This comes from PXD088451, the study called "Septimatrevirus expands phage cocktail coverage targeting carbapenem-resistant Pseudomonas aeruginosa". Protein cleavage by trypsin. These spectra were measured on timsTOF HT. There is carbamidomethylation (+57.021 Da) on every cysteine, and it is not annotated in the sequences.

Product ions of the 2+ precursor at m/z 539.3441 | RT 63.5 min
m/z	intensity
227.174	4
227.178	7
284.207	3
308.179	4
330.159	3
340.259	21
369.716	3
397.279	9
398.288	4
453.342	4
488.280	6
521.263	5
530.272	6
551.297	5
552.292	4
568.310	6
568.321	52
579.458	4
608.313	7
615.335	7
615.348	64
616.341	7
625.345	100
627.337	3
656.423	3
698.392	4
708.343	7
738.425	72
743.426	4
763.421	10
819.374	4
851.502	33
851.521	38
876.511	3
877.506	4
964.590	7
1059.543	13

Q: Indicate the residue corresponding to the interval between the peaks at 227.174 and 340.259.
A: The distance between the peaks is 113.085, which fits the residue mass of leucine or isoleucine (L/I), 113.084.

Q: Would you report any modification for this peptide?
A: No, none.

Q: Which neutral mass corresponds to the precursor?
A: That works out to 1076.674 Da: (m/z − 1.00728) × 2.

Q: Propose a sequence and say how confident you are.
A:
* LIILGPPQAR (99%)

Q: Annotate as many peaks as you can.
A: y5 (568.321); y6 (625.345); y7 (738.425); y7²⁺ (369.716); y8 (851.502); y9 (964.590); b2 (227.174); b3 (340.259); b4 (453.342); y5-NH3 (551.297); y6-NH3 (608.313); internal-IILG (397.279)

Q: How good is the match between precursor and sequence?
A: Using the theoretical m/z of 539.3426, one obtains an error of +2.8 ppm.